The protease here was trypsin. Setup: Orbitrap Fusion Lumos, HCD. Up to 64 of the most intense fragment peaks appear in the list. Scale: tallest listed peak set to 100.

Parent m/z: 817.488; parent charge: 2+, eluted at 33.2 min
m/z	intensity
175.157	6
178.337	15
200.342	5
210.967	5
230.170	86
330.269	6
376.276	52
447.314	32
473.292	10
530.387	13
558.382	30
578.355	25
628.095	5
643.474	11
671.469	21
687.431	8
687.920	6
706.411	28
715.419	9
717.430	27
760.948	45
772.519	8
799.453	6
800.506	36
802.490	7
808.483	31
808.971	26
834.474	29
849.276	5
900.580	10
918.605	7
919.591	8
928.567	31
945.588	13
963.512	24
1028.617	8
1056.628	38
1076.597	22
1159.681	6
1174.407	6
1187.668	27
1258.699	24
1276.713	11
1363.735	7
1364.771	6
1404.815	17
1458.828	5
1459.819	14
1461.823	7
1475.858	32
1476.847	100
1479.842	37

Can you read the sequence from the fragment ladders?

The precursor sits at m/z 817.488 with charge 2+, so the neutral mass is 1632.961 Da.

Reading the y ions from the C-terminus, with water plus a proton (19.018) as the start:
y1 376.276: +357.258 = K(+229.16)
y2 447.314: +71.038 = A
y3 578.355: +131.041 = M
y4 706.411: +128.056 = Q
y5 834.474: +128.063 = Q
y6 963.512: +129.038 = E
y7 1076.597: +113.085 = L/I
The whole peptide (MH+) lies 557.37 above the last y ion, matching residues left unassigned

b ladder, starting at 1.007 for a proton, read from the N-terminus:
b 558.382: +557.375 = residues left unassigned
b 671.469: +113.087 = L/I
b 800.506: +129.037 = E
b 928.567: +128.061 = Q
b 1056.628: +128.061 = Q
b 1187.668: +131.040 = M
b 1258.699: +71.031 = A
From the last b ion to the whole peptide (MH+ - H2O): 357.26 = K(+229.16)

That gives (557.375 Da)LEQQMAK[TMT6plex]; these steps do not settle the rest. L is written for L/I.

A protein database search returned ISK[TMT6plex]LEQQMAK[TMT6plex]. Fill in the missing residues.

- ISK[TMT6plex]: calculated 557.374, observed 557.375
Whole peptide: calculated 1632.964 Da, measured 1632.961.

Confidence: 0.99
Annotated peaks: 230.170 whole tag | 376.276 y1 | 760.948 y9++ | 1056.628 b7 | 800.506 b5 | 447.314 y2 | 808.483 prec-H2O++ | 928.567 b6 | 558.382 b3 | 834.474 y5 | 706.411 y4 | 717.430 y8++ | 1187.668 b8 | 808.971 prec-NH3++ | 578.355 y3 | 963.512 y6 | 1258.699 b9 | 1076.597 y7 | 671.469 b4 | 530.387 a3 | 643.474 a4 | 772.519 a5